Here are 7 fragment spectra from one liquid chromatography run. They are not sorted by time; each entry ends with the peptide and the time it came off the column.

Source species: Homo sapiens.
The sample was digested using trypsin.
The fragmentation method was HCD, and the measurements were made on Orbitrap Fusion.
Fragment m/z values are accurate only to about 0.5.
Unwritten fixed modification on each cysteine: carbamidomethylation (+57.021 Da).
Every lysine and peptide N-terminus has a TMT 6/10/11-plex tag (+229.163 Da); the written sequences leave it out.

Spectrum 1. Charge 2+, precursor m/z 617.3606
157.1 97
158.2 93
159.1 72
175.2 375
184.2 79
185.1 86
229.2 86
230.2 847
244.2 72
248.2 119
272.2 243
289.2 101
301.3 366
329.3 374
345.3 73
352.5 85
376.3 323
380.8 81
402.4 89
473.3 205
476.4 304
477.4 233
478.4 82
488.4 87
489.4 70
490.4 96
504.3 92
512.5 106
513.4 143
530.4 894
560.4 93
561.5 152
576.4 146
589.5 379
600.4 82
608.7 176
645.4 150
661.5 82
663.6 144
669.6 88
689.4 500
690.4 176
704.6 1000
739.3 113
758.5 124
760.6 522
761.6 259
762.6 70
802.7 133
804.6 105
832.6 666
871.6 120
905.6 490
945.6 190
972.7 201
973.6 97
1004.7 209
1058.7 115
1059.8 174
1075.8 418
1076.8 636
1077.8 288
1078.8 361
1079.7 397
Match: VFIDQINR
Assignment confidence: high, 99%
Peak labels:
704.6 b4
530.4 y4
832.6 b5
905.6 y7
589.5 b3
175.2 y1
329.3 b1
301.3 a1
476.4 b2
945.6 b6
608.7 precursor-H2O^2
1059.8 b7
561.5 a3
645.4 y5
758.5 y6
804.6 a5
289.2 y2
157.1 y1-H2O
402.4 y3
Recorded at 55.3 min

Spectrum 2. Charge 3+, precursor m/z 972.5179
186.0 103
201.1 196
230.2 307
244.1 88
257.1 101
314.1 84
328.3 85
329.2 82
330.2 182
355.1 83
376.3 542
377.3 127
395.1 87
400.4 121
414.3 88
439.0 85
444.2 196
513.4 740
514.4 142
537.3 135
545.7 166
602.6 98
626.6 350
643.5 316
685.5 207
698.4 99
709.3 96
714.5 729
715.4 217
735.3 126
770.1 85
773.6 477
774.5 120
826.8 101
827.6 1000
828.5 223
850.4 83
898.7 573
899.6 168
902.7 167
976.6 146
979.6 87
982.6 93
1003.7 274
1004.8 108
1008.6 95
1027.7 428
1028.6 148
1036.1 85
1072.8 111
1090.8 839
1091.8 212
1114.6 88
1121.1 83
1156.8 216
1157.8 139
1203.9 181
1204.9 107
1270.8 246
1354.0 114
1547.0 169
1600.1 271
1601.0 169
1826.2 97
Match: LGAGDAIAEENVDDIISTEFIHK
Assignment confidence: high, 99%
Peak labels:
827.6 b7
1090.8 y7
513.4 y2
714.5 b6
898.7 b8
376.3 y1
773.6 y4
1027.7 b9
626.6 y3
643.5 b5
1003.7 y6
1270.8 b11 or b22^2
828.5 b7 M+1
715.4 b6 M+1
1156.8 b10
1091.8 y7 M+1
685.5 b12^2
1203.9 y8
1547.0 y11
899.6 b8 M+1
902.7 y5
1028.6 b9 M+1
514.4 y2 M+1
1157.8 b10 M+1
377.3 y1 M+1
400.4 b2
774.5 y4 M+1
1004.8 y6 M+1
1204.9 y8 M+1
602.6 y8^2
1826.2 b16
314.1 y3^2
Recorded at 125.4 min

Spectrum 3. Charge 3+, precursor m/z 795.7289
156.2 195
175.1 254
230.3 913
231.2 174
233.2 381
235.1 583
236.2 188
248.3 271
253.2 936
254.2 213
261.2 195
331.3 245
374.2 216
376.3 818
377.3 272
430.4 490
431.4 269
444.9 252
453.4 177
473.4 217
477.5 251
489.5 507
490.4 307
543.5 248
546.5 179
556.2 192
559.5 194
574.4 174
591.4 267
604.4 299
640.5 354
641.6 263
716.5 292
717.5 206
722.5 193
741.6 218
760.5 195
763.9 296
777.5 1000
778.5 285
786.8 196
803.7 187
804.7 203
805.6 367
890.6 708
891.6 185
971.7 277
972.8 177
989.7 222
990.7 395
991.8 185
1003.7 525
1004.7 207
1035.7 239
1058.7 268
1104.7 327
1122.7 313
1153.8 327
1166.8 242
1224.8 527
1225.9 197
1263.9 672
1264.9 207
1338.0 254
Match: M(+15.99)LNSNTESPYLIWNNSTR
Assignment confidence: high, 99%
Peak labels:
777.5 y6
890.6 y7
1263.9 y10
1003.7 y8
805.6 b5
1104.7 b8-H2O
1122.7 b8
604.4 b3
778.5 y6 M+1
591.4 y5
175.1 y1
477.5 y4
1166.8 y9
1035.7 b7
1004.7 y8 M+1
1264.9 y10 M+1
760.5 y6-NH3
574.4 y5-NH3
Recorded at 79.7 min

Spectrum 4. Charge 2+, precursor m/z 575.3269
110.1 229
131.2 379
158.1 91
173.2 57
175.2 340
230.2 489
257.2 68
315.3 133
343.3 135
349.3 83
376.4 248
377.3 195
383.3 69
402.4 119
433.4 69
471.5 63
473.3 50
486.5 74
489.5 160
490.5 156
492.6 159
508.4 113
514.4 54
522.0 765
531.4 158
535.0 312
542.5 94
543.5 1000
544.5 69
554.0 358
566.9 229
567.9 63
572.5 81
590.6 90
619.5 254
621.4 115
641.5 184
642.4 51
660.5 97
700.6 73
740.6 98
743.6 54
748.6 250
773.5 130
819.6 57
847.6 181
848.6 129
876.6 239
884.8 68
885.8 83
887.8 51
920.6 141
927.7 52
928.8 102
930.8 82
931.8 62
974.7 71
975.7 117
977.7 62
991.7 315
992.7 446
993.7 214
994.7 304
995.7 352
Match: FIEEQVR
Assignment confidence: high, 99%
Peak labels:
175.2 y1
619.5 b3
748.6 b4
876.6 b5
531.4 y4
773.5 y6
402.4 y3
975.7 b6
660.5 y5
349.3 a1
514.4 y4-NH3
Recorded at 34.3 min

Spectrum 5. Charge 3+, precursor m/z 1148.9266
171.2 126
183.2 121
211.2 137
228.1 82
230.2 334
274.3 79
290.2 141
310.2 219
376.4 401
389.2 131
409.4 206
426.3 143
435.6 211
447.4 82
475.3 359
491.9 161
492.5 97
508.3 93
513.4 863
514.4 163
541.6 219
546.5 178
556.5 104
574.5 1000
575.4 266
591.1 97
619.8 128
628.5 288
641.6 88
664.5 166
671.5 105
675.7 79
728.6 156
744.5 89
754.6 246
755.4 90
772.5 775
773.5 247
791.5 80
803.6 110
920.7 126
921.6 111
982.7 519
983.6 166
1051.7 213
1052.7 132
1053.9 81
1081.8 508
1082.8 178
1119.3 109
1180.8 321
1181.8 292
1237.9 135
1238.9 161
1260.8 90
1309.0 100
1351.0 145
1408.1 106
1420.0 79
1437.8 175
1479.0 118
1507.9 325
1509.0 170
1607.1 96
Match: SGTVPTPLVVGLGAACEVAQQEMEYDHK
Assignment confidence: high, 99%
Peak labels:
574.5 b4
513.4 y2
772.5 b6
982.7 b8
1081.8 b9
376.4 y1
475.3 b3
1507.9 y10
1180.8 b10 or y7
628.5 y3
575.4 b4 M+1
754.6 b6-H2O or y10^2
541.6 b9^2
1051.7 y6
435.6 b7^2
1082.8 b9 M+1
546.5 a4
1509.0 y10 M+1
983.6 b8 M+1
514.4 y2 M+1
491.9 b8^2
1351.0 b12
1237.9 b11
1052.7 y6 M+1
920.7 y5
1479.0 b14
1408.1 b13
671.5 b5
556.5 b4-H2O
591.1 y7^2 or b10^2
447.4 a3
791.5 y4
Recorded at 131.0 min

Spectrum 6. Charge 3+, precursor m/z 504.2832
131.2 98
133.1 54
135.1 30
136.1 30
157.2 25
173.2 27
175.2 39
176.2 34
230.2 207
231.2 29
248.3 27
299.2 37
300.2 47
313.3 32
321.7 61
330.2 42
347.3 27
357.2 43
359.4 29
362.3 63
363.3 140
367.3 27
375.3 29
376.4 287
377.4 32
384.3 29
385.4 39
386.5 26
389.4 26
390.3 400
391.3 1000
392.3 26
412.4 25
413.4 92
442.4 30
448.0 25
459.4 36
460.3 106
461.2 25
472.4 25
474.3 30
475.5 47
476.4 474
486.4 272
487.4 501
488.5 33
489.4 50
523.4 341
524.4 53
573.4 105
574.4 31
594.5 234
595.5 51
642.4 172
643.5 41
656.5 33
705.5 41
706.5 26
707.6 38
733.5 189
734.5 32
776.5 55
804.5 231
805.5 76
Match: DDLCALAFK
Assignment confidence: high, 99%
Peak labels:
523.4 y2
376.4 y1
594.5 y3
804.5 b5
733.5 b4
460.3 b2
573.4 b3
805.5 b5 M+1
524.4 y2 M+1
595.5 y3 M+1
707.6 y4
734.5 b4 M+1
377.4 y1 M+1
574.4 b3 M+1
359.4 y1-NH3
367.3 b4^2
461.2 b2 M+1
Recorded at 82.4 min

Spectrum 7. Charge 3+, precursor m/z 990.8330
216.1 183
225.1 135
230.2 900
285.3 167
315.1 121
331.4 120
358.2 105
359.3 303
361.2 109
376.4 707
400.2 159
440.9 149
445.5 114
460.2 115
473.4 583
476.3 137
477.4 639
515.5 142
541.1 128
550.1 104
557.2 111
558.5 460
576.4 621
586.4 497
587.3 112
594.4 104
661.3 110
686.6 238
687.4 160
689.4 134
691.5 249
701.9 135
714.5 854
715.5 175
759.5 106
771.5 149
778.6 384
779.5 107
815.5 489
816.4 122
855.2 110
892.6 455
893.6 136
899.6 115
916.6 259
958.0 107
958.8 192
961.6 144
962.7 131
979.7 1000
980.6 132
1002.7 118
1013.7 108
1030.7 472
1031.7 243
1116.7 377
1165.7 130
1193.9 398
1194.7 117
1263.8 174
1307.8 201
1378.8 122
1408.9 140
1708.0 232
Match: ENIQTTNYNTALDFHSNSDVTK
Assignment confidence: high, 99%
Peak labels:
979.7 y7
714.5 b4
376.4 y1
477.4 y2
576.4 y3
473.4 b2
586.4 b3
815.5 b5
1030.7 b7
558.5 a3
892.6 y6
778.6 y5
1116.7 y8
359.3 b1
916.6 b6
691.5 y4
1031.7 b7 M+1
686.6 a4
1708.0 b13
1307.8 b9
715.5 b4 M+1
1263.8 y9
961.6 y7-H2O
1408.9 b10
893.6 y6 M+1
980.6 y7 M+1
1165.7 a8
1378.8 y10
816.4 b5 M+1
331.4 a1
1002.7 a7
899.6 b6-NH3
587.3 b3 M+1
1013.7 b7-NH3
779.5 y5 M+1
Recorded at 61.8 min